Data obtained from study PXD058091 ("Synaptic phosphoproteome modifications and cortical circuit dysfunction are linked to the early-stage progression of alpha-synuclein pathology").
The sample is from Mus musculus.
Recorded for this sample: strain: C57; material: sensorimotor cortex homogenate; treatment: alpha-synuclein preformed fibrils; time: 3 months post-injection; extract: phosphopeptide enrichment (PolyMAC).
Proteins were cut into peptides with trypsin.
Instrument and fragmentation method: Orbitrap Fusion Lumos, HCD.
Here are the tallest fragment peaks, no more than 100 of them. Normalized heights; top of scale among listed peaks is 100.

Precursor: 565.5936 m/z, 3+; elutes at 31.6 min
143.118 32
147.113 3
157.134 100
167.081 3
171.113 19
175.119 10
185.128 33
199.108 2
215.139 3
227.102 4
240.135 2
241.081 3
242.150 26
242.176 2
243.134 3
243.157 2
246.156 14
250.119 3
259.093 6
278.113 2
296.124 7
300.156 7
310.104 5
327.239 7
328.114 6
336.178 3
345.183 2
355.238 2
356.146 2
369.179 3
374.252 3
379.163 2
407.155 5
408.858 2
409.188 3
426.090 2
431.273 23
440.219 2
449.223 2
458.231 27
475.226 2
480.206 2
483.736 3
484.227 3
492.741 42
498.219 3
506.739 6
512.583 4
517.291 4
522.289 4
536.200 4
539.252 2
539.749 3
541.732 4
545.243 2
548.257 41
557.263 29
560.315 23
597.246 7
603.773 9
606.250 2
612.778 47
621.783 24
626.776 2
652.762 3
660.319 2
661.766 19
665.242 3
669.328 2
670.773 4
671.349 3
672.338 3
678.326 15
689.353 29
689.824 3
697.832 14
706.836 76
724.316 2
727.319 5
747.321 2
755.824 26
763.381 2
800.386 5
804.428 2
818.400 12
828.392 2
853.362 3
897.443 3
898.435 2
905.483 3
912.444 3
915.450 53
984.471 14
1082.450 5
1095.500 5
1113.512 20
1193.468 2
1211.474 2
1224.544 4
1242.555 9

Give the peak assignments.
a2: 157.134
y13-98^2+: 706.836
y8: 915.450
y9-98^2+: 492.741
b2: 185.128
internal LG-28: 143.118
y6: 689.353
y10-98^2+: 557.263
y8^2+: 458.231
b3: 242.150
y13^2+: 755.824
y11-98^2+: 621.783
y5: 560.315
y4: 431.273
y10-98: 1113.512
y11-18^2+: 661.766
internal LG: 171.113
y12-98^2+: 678.326
y9-98: 984.471
y2: 246.156
y7: 818.400
y1: 175.119
y11-98: 1242.555
y10-18^2+: 597.246
a4: 327.239
internal GLE: 300.156
internal EE: 259.093
y9: 1082.450
y7-18: 800.386
y12^2+: 727.319
y11^2+: 670.773
y9^2+: 541.732
internal PE: 227.102
y6-18: 671.349
internal LE: 243.134
internal EE-18: 241.081
y3: 374.252
y6-18^2+: 336.178
y8-18: 897.443
internal LE-28: 215.139
internal PEE: 356.146
y8-18^2+: 449.223
internal PE-28: 199.108
y8-17: 898.435
internal EES(ph): 426.090
y6^2+: 345.183
y10^2+: 606.250
y14-98^2+: 763.381
b4: 355.238

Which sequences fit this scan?
ALGLEES(ph)PEEEGKAR
Chance of being right: 0.99

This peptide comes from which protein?
Microtubule-associated protein 1A (Map1a, Q9QYR6), residues 1600 to 1614.

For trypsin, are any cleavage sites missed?
Cleavage was missed after K13, for a total of 1.